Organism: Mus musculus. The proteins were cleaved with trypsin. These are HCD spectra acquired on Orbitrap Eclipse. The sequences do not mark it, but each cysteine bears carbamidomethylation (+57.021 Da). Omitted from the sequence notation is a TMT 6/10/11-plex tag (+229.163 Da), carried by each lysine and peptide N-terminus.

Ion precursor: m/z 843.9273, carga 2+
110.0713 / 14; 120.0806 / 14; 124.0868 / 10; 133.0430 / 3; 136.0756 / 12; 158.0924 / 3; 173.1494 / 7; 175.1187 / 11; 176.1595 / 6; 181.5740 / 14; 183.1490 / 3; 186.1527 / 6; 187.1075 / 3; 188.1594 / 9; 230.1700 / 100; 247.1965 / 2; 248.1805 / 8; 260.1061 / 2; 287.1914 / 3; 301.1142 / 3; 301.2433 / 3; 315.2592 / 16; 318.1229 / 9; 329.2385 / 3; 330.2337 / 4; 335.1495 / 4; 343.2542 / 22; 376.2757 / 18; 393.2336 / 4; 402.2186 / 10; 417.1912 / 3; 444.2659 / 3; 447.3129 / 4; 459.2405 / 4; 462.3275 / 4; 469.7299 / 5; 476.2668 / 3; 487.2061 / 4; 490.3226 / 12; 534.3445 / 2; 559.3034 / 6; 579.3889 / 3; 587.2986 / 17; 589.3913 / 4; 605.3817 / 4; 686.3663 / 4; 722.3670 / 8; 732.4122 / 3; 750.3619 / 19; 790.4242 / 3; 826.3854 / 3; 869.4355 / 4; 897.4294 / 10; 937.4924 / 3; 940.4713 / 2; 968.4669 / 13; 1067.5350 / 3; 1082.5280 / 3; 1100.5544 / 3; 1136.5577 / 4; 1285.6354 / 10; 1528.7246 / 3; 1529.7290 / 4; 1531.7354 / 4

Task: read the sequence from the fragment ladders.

The precursor ion (m/z 843.9273, charge 2+) has a neutral mass of 1685.840 Da.

With water plus a proton (19.018) as the starting point, the y ladder from the C-terminus reads:
y1 175.1187: +156.1009 = R
y2 335.1495: +160.0308 = C(+57.02)
y 790.4242: +455.2747 = a gap (residues unknown)
y 937.4924: +147.0682 = F
y 1100.5544: +163.0620 = Y
y 1285.6354: +185.0810 = a gap consistent with A + N, or G + Q
Difference between MH+ and the last y ion: 401.21 = a gap consistent with D + G, after taking off the terminal +229.16

b-ion ladder, read starting at the N-terminus, from a single proton (1.007):
b1 287.1914: +286.1841 = G with the terminal +229.16
b2 402.2186: +115.0272 = D
b3 459.2405: +57.0219 = G
b4 587.2986: +128.0581 = Q
b5 750.3619: +163.0633 = Y
b6 897.4294: +147.0675 = F
b7 968.4669: +71.0375 = A
b8 1067.5350: +99.0681 = V

From b 1067.5350, y 335.1495 and the neutral mass: 285.17 = a gap (residues unknown)

Putting the steps together: GDGQYFAV[285.17 Da]CR. This is not a full sequence.

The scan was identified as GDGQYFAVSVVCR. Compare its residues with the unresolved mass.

285.17 Da is SVV, whose residues add up to 285.169.
The peptide's calculated mass is 1685.840 Da.

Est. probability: 0.99
Peak assignments: Imm-F (120.0806), Imm-C(cam) (133.0430), Imm-Y (136.0756), y1-NH3 (158.0924), y1 (175.1187), cleaved tag (230.1700), b1 (287.1914), int(DGQ) (301.1142), y2-NH3 (318.1229), y2 (335.1495), b2 (402.2186), y3-NH3 (417.1912), b3 (459.2405), a4 (559.3034), b4 (587.2986), a5 (722.3670), b5 (750.3619), y7 (790.4242), a6 (869.4355), b6 (897.4294), y8 (937.4924), a7 (940.4713), b7 (968.4669), b8 (1067.5350), y9 (1100.5544), b9-H2O (1136.5577), y11 (1285.6354)